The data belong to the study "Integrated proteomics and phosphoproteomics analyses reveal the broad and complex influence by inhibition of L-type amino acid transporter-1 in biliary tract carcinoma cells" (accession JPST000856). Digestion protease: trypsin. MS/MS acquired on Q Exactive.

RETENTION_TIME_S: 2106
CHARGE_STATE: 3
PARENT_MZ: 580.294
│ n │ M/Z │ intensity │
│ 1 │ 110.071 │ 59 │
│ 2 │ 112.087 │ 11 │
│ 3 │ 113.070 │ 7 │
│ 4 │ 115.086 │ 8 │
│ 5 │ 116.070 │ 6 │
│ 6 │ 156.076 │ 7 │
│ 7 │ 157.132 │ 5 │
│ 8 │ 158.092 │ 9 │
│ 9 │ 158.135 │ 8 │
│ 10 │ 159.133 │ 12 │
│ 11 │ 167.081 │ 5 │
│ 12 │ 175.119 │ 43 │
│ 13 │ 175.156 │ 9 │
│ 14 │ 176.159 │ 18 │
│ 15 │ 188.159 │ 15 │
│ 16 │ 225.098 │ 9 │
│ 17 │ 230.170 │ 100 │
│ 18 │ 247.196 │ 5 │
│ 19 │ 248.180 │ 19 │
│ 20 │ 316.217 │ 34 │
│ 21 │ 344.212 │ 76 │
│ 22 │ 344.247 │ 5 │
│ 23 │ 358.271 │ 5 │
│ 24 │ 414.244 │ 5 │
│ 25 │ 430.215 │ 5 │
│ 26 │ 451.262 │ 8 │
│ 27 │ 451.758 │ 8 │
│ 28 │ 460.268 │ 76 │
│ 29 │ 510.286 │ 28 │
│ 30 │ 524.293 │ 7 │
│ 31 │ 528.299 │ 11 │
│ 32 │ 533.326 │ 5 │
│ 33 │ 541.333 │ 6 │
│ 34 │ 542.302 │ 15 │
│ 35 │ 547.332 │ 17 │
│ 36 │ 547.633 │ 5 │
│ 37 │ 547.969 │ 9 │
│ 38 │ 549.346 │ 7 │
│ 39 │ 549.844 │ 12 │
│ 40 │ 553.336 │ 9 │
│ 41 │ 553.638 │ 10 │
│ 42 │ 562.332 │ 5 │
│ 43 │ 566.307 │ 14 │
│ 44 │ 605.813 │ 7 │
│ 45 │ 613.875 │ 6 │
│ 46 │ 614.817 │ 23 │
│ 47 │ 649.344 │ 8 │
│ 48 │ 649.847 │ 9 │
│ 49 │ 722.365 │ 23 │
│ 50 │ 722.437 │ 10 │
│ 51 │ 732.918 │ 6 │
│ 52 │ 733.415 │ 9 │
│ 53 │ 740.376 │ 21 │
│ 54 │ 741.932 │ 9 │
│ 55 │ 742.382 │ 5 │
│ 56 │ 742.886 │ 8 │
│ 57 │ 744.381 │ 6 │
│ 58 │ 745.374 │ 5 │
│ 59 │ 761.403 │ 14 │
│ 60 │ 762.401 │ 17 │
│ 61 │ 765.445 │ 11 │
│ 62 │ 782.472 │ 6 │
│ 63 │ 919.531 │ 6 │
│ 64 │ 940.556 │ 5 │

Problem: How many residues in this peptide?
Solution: 10 amino acid residues.

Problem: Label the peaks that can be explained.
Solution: 175.119: y1 +R, 782.472: y4 +SYK(+229.16), 919.531: y5 +H, 460.268: y5^2+, 566.307: y7^2+ +PD, 344.212: b1 +(+229.16)-N, 158.092: y1-NH3, 765.445: y4-NH3, 451.262: y5-H2O^2+, 451.758: y5-NH3^2+, 649.344: y9-H3PO4^2+, 510.286: b3-H3PO4, 722.365: b5-H3PO4, 430.215: b6-H3PO4^2+, 316.217: a1, 547.633: precursor-H3PO4^3+, 225.098: int HS, 110.071: imm H, 112.087: imm R-NH3, 230.170: tag ion, 547.969: precursor-H3PO4^3+ M+1, 649.847: y9-H3PO4^2+ M+1

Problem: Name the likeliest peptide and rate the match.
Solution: (+229.16)-NPS(+79.97)PDHSYK(+229.16)R
Conf.: almost certain